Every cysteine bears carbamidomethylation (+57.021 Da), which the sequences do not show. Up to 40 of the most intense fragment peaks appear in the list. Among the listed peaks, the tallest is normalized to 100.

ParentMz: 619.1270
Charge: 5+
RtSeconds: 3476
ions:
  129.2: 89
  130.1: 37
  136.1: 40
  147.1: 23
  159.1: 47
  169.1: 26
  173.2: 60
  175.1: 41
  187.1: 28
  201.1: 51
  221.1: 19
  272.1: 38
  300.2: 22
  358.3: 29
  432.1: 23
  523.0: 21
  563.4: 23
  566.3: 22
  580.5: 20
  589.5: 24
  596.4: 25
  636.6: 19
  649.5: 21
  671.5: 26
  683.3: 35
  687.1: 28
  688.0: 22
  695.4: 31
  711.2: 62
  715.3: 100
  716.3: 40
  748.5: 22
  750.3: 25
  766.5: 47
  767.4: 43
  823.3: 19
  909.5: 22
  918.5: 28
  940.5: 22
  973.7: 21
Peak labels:
y1-H2O 129.2
y1 147.1
a2 173.2
b2 201.1
y7 2+ 358.3
b8 2+ 432.1
y11 2+ 589.5
y18 3+ 649.5
y19 3+ 687.1
b6 695.4
y7 715.3
y7 13C 716.3
b7-H2O 748.5
b7 766.5
y15 2+ 823.3
y18 2+ 973.7
Putative peptide: VTIEHDAPVALGDKLEIISHTHPPGTTDK
Chance of being right: 0.90
Lower-ranked matches: none found
Modified residues: none
Molecular formula: C136H219N37O45
Matched intensity: 47%
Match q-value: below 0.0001
Observed mass: 3090.599 Da

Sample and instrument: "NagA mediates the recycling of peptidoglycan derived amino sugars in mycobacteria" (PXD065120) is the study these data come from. Taxonomy: Mycolicibacterium smegmatis. Digestion of the proteins employed trypsin. Instrument for these spectra: Orbitrap Fusion. Low-resolution MS/MS; allow 0.5 m/z on fragment masses.